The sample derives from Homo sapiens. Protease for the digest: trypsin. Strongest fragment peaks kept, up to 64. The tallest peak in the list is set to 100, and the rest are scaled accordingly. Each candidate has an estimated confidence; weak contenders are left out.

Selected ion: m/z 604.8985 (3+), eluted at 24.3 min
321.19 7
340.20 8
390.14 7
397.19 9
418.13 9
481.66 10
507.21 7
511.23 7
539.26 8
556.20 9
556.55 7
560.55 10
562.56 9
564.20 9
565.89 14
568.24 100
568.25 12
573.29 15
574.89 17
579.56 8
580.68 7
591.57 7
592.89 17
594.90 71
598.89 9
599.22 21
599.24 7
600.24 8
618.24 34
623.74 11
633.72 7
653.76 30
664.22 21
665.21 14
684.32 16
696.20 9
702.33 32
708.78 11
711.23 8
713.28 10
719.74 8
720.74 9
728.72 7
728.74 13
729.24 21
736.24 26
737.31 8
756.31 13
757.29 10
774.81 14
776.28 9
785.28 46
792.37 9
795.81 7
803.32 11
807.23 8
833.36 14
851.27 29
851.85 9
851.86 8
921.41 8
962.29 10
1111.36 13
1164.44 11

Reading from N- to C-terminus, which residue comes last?
H, that is, histidine.

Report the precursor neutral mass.
1811.674 Da, calculated as (m/z − 1.00728) × 3.

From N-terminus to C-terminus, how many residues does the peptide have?
Residues: 14.

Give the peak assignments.
665.21,y4
736.24,y5 +A
851.27,y6 +D
1111.36,y8 +ME
664.22,y10²⁺ +SE
728.74,y11²⁺ +E
785.28,y12²⁺ +L
573.29,b5
702.33,b6 +E
833.36,b7 +M
962.29,y7-H2O
481.66,y7-H2O²⁺
719.74,y11-H2O²⁺
776.28,y12-H2O²⁺
684.32,b6-H2O
598.89,p-H2O³⁺
599.22,p-NH3³⁺
729.24,y11²⁺ 13C

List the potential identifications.
1. DKLESEMEDAY[Phospho]HEH, very strong, 99%